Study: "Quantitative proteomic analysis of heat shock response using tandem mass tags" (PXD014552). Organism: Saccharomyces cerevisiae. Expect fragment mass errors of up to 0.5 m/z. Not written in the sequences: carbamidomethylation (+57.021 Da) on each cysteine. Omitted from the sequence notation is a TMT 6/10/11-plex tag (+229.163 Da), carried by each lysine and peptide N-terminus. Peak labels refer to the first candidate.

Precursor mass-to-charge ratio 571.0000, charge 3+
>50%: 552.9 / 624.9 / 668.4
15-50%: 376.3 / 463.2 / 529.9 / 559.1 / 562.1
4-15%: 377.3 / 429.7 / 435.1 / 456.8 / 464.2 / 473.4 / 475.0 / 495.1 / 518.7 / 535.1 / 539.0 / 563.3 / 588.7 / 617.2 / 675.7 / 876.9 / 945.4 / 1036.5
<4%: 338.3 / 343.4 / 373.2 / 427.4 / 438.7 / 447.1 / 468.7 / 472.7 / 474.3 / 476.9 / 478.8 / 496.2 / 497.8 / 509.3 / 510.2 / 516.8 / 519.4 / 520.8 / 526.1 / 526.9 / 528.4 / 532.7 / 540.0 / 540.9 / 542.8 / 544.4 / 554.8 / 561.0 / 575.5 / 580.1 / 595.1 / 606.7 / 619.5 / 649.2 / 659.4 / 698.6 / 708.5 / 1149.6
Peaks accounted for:
624.9,b9^2
668.4,b10^2
463.2,y2
562.1,y3
376.3,y1
464.2,y2 M+1
675.7,y4 or y10-H2O^2
518.7,b7^2 or y7^2
563.3,y3 M+1
377.3,y1 M+1
1036.5,b7
438.7,b6^2
1149.6,b8
343.4,b1
Best match: LAFDSLCLVSK
Confidence: near certain
Other candidates: -
Elemental formula: C72[13C]8H133N15[15N]2O21S | Protein match: Midasin (MDN1, Q12019) | Neutral mass: 1709.978 Da | Order taken from the database: A2-L6